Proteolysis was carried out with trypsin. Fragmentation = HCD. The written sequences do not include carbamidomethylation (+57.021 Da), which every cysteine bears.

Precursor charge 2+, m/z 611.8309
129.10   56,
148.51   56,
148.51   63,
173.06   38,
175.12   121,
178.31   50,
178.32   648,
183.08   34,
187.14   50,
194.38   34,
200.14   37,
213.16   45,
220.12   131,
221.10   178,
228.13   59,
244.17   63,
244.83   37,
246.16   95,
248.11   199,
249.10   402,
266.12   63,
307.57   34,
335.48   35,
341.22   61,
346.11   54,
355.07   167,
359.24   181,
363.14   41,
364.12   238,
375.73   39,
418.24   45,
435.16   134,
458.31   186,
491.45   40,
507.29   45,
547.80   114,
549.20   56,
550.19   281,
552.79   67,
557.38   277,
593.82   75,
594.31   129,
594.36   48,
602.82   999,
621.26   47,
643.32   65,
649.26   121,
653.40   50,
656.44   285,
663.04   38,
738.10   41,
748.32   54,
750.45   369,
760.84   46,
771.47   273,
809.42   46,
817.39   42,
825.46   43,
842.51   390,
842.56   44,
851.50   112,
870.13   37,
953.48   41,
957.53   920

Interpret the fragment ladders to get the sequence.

Precursor neutral mass is 1221.647 Da (m/z 611.8309, charge state 2+).

Beginning at water plus a proton (19.018), read the y ions from the C-terminus:
y1 175.12: +156.10 = R
y2 246.16: +71.04 = A
y3 359.24: +113.08 = L/I
y4 458.31: +99.07 = V
y5 557.38: +99.07 = V
y6 656.44: +99.06 = V
y7 771.47: +115.03 = D
y8 842.51: +71.04 = A
y9 957.53: +115.02 = D
How far from the last y ion to MH+? 265.12 = tentatively H + Q, order unknown

What the steps support is [gap 265.12]DADVVVLAR; they leave the rest open. L = Leu or Ile.

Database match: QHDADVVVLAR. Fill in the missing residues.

QH accounts for the 265.12 gap (calc. 265.117).
Total: 1221.647 Da calculated, 1221.647 Da from the precursor.

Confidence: very high, 99%
Ion assignments: 602.82 = p-H2O++, 957.53 = y9, 249.10 = b2-NH3, 842.51 = y8, 656.44 = y6, 550.19 = b5-NH3, 557.38 = y5, 771.47 = y7, 364.12 = b3-NH3, 248.11 = b2-H2O, 458.31 = y4, 359.24 = y3, 435.16 = b4-NH3, 649.26 = b6-NH3, 175.12 = y1, 547.80 = y10++, 246.16 = y2, 266.12 = b2, 549.20 = b5-H2O, 748.32 = b7-NH3, 213.16 = int(VL), 363.14 = b3-H2O